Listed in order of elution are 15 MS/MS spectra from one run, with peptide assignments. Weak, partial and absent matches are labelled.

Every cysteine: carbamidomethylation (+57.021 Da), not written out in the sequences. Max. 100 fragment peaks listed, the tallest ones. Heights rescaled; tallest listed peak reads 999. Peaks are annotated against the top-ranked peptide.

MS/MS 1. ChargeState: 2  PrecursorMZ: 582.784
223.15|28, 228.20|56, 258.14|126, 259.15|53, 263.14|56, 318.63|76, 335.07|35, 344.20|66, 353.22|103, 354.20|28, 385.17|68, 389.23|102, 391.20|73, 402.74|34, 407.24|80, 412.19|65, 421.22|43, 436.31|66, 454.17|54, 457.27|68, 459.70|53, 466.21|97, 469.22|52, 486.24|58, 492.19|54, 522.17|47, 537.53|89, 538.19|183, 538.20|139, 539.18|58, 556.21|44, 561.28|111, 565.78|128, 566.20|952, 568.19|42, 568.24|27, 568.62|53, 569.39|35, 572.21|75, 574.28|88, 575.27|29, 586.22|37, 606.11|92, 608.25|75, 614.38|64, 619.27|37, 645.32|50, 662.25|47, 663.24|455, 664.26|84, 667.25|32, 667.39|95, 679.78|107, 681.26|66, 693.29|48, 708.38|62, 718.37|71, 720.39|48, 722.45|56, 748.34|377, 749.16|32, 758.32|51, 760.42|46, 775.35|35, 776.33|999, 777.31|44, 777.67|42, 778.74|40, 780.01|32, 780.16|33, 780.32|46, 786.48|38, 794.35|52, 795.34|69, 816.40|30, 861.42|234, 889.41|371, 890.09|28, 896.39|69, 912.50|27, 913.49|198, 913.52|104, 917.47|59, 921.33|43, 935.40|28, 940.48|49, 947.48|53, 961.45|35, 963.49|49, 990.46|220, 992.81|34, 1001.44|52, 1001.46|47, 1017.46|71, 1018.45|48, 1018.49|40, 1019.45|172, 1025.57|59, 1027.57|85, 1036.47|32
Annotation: nothing assigned
Matches: unassigned

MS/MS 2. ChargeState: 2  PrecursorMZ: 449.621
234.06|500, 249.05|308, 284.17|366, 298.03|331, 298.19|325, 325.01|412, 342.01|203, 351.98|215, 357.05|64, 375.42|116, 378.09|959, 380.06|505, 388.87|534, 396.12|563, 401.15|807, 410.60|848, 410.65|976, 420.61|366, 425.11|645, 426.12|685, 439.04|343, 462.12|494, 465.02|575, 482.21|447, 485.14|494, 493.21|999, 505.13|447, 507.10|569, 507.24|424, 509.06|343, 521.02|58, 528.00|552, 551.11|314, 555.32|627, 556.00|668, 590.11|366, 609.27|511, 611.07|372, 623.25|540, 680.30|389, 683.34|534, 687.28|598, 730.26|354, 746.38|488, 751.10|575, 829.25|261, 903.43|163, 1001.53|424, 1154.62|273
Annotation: nothing assigned
Matches: not identified

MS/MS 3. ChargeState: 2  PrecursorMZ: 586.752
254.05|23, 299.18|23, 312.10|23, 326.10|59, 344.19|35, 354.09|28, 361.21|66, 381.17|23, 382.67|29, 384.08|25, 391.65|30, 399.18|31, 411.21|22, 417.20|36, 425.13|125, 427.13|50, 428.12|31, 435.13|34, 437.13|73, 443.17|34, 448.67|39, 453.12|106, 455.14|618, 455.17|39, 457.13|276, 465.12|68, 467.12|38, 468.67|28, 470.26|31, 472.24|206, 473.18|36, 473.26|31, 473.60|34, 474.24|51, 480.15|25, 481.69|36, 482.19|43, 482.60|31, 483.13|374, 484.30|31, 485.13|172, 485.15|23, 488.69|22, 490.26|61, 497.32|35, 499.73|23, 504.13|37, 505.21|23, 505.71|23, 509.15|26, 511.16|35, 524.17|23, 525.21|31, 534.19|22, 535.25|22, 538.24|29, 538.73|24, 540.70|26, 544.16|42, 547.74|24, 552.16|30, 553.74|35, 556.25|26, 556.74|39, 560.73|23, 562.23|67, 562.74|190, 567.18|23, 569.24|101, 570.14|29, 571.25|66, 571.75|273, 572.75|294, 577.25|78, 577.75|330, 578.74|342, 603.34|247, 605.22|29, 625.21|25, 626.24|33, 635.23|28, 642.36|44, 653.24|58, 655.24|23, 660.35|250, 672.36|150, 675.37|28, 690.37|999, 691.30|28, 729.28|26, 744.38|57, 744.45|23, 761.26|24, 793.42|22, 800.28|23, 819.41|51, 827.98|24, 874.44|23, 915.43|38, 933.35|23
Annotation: nothing assigned
Matches: no confident match

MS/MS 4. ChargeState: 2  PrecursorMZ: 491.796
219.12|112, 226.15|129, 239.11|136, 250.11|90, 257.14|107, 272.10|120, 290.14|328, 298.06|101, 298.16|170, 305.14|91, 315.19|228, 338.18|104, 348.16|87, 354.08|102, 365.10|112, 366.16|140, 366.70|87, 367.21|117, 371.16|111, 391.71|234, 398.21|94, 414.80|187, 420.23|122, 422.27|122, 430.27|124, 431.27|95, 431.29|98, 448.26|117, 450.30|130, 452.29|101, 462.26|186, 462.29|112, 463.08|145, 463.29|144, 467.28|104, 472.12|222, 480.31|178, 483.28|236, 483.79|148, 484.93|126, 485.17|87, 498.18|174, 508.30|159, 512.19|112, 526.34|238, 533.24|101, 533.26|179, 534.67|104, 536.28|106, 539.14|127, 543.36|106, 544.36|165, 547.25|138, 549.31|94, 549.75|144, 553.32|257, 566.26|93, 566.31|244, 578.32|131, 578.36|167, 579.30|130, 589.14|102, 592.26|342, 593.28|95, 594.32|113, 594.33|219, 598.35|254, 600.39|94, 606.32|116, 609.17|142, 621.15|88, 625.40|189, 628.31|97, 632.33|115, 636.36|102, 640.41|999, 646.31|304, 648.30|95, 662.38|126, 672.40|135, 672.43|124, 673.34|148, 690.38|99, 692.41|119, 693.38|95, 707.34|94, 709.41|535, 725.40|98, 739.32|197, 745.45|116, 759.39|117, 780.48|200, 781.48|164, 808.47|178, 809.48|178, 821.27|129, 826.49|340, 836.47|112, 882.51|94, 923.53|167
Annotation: y(4) (430.27), y(5) (543.36), y(6) (640.41), y(7) (826.49), b(4) (553.32), b(6) (709.41), b(7) (808.47), y(5)-NH3 (526.34), a(2) (315.19), a(7) (780.48), p-NH3²⁺ (483.28), b(7) M+1 (809.48)
Matches:
* RWPIVGVR (0.90)

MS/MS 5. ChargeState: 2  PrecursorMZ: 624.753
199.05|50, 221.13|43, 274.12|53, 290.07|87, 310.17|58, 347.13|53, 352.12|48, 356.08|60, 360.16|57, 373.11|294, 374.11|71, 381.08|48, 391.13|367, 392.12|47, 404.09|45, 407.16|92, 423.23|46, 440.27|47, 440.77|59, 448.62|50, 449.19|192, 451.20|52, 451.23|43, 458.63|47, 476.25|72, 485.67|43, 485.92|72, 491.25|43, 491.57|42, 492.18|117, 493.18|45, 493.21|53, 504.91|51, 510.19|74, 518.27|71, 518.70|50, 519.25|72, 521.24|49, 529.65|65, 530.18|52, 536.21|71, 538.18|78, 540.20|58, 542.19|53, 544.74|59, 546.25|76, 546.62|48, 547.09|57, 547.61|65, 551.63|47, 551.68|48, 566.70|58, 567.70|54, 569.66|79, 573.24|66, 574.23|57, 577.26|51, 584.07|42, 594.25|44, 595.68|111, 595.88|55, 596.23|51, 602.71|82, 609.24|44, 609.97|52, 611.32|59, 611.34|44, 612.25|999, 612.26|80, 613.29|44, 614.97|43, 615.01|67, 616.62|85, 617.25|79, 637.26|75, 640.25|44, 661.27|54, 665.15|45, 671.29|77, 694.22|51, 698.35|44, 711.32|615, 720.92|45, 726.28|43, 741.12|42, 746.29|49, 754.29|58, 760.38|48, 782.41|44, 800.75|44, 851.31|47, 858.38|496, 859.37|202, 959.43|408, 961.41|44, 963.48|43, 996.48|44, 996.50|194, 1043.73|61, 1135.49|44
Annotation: nothing assigned
Matches: not identified

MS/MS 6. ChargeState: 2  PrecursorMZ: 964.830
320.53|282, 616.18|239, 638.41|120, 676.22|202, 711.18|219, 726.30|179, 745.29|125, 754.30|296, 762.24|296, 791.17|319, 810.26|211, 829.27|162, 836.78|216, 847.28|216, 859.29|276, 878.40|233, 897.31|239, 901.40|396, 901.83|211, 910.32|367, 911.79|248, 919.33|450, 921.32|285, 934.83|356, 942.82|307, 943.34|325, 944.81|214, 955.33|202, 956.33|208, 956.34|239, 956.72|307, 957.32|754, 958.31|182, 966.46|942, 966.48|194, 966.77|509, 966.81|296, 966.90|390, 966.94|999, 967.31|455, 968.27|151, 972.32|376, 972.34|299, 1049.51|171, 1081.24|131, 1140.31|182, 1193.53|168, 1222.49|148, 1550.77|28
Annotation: nothing assigned
Matches: unidentified

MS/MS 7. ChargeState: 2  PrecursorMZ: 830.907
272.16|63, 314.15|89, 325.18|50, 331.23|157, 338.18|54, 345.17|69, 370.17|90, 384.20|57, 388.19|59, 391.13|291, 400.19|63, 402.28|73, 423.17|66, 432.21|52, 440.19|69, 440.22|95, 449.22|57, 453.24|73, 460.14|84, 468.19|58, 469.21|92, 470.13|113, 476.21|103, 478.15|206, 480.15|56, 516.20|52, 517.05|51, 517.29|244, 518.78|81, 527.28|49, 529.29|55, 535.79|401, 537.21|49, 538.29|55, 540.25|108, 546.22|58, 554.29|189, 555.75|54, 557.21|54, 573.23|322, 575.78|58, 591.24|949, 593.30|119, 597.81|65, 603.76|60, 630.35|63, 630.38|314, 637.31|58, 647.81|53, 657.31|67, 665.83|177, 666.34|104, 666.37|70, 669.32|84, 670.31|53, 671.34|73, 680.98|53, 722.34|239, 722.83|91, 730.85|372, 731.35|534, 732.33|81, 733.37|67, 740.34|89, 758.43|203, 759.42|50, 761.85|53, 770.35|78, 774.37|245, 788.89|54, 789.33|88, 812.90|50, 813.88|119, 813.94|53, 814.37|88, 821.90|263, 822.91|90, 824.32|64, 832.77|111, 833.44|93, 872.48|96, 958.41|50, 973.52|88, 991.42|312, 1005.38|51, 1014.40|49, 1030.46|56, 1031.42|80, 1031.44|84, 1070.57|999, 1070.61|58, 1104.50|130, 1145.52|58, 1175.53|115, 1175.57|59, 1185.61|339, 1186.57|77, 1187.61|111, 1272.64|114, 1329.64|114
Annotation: nothing assigned
Matches: not identified

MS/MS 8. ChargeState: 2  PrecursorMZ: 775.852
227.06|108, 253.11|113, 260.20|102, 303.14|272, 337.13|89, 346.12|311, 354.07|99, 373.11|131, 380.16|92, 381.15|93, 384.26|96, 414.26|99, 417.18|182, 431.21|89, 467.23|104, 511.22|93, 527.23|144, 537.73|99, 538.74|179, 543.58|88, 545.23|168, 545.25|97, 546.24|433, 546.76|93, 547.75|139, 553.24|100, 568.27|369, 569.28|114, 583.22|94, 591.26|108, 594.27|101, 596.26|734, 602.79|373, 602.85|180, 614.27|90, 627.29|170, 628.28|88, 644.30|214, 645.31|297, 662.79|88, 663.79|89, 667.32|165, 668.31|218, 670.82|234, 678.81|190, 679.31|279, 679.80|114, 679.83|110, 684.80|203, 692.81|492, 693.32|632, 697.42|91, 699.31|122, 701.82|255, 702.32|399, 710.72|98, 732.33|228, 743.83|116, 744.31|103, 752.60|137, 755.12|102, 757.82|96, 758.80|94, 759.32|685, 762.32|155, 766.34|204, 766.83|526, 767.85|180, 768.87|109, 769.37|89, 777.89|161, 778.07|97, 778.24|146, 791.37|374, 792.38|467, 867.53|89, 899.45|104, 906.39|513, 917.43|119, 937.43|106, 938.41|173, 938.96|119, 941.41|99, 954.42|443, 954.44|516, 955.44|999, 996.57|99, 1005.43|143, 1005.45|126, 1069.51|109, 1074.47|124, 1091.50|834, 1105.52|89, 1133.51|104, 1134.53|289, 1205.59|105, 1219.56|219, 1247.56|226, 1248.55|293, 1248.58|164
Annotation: nothing assigned
Matches: no confident match

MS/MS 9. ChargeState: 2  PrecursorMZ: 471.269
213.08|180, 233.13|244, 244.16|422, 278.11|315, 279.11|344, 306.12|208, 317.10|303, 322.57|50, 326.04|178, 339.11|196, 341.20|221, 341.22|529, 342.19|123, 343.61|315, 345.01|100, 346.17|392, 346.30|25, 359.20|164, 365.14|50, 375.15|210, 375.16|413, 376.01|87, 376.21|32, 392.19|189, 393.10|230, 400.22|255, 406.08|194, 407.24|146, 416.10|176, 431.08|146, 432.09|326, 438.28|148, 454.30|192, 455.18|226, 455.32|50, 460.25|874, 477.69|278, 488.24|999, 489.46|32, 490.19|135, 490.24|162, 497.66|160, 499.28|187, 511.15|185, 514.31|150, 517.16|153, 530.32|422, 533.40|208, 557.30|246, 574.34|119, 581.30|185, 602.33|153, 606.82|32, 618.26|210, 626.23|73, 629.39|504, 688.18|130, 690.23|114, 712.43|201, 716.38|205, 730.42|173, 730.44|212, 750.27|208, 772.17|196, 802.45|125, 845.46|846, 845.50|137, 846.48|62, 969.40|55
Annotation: nothing assigned
Matches: unassigned

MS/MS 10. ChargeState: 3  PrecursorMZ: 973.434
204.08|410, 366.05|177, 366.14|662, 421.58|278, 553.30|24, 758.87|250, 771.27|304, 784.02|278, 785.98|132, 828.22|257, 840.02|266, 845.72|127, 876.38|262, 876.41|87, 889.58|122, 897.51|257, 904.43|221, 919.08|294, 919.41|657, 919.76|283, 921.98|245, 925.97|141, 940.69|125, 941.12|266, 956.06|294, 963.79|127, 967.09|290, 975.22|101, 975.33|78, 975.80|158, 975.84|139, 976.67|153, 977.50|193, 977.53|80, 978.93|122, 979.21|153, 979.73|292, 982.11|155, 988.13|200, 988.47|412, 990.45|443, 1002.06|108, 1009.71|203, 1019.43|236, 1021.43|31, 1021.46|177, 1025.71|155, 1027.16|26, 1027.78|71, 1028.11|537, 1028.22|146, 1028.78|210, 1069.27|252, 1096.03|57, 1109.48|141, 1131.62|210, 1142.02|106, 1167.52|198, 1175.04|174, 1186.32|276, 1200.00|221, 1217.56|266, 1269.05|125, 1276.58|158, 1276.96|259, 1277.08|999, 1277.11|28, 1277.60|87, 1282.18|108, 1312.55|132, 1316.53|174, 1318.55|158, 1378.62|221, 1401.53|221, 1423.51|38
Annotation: nothing assigned
Matches: none found

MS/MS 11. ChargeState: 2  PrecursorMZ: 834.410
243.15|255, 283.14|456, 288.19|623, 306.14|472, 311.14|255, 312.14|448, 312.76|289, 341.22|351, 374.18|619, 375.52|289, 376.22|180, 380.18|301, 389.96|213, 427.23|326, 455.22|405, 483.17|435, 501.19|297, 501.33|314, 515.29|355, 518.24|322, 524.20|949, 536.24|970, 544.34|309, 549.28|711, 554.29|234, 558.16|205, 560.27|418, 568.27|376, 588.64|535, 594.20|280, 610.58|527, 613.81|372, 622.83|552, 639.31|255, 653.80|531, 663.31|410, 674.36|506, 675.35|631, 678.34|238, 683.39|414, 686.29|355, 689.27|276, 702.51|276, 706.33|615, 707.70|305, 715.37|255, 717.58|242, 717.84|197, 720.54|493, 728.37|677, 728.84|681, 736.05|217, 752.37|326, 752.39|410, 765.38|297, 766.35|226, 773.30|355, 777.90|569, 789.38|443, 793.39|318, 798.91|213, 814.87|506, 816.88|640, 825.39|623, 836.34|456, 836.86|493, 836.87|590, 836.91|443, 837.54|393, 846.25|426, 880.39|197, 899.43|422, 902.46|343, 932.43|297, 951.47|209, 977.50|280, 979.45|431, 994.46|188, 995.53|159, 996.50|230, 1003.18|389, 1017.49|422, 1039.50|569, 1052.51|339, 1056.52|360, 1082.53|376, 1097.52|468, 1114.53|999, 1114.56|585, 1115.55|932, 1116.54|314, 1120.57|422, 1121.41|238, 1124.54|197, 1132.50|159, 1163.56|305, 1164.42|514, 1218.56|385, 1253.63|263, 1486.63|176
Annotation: nothing assigned
Matches: no reliable match

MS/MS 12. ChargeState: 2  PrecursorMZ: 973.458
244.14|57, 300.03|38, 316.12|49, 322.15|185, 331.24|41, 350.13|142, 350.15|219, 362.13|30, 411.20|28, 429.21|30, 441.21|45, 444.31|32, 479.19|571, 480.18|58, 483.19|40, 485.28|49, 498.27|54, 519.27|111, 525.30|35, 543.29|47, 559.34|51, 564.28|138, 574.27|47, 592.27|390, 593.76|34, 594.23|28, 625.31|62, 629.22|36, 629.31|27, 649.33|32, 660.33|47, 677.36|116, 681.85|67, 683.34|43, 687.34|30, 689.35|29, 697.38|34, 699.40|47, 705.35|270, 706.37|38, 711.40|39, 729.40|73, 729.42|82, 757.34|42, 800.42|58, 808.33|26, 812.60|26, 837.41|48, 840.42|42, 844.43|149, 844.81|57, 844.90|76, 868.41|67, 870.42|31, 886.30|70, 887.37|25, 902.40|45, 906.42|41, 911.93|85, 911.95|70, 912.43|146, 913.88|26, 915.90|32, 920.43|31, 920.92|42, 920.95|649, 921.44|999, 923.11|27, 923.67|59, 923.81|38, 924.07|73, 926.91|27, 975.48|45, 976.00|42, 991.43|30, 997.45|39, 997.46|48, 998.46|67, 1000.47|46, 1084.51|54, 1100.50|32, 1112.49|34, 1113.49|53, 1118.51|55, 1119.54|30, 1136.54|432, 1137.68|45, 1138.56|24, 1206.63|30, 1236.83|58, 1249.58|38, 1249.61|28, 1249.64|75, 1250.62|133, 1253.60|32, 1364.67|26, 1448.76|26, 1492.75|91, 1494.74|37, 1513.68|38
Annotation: nothing assigned
Matches: unknown

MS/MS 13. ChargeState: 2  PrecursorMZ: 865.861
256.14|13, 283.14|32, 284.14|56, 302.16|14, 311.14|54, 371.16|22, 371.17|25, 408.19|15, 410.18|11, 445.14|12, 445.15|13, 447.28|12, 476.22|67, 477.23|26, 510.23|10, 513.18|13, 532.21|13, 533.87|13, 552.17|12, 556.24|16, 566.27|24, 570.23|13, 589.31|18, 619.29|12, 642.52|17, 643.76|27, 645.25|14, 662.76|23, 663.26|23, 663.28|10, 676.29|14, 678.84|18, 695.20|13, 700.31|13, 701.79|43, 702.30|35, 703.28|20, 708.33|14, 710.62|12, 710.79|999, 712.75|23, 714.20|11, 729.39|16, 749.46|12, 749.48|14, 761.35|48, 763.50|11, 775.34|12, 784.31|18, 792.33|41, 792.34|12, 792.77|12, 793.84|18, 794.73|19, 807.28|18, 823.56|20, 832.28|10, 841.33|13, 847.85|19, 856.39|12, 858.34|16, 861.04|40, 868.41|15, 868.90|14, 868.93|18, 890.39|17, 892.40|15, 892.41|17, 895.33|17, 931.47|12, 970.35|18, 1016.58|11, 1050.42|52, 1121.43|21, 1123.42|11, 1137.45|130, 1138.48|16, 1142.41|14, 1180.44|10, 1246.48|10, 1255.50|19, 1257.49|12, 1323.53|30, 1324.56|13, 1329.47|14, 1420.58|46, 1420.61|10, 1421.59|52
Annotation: nothing assigned
Matches: no peptide assigned

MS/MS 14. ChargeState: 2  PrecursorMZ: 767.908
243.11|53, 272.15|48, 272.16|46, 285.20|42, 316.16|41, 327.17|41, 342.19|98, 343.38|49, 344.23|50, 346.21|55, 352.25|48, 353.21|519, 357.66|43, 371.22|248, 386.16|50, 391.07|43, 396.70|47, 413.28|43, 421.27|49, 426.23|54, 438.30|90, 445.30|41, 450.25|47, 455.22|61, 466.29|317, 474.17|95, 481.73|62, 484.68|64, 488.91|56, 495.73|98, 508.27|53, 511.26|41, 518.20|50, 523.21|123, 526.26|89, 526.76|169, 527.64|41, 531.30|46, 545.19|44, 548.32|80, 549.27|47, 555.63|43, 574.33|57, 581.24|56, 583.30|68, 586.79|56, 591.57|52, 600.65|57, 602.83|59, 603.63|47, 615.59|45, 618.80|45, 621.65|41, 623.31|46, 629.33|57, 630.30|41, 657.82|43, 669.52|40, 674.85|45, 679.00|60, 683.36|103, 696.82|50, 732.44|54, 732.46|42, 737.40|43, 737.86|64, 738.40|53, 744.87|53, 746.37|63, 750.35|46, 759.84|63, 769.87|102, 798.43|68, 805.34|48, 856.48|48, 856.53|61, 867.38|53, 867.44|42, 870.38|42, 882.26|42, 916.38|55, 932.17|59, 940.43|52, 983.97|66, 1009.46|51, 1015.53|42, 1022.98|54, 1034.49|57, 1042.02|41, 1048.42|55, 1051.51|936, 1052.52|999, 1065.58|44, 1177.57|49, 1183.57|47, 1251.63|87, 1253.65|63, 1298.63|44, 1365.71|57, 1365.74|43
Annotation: nothing assigned
Matches: no peptide assigned

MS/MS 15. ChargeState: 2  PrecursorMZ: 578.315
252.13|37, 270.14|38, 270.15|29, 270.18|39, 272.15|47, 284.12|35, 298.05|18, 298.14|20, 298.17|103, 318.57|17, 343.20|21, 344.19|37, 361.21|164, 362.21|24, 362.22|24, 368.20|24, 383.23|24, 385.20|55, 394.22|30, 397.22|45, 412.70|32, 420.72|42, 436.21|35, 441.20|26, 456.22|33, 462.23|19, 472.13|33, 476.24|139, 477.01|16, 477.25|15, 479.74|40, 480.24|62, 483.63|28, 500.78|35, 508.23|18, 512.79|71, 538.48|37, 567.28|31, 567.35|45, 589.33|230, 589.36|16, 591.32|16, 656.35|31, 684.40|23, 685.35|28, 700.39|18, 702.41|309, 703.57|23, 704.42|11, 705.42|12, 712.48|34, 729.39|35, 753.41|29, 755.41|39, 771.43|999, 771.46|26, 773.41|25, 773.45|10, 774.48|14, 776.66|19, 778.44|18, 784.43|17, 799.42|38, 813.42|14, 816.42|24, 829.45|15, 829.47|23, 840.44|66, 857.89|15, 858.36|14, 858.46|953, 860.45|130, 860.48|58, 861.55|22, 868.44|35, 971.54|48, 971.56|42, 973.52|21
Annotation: nothing assigned
Matches: no peptide assigned

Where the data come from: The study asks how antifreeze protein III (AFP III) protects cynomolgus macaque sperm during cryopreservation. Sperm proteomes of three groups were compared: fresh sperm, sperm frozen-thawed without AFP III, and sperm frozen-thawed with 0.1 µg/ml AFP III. The sample was digested using trypsin. Source instrument: timsTOF Pro.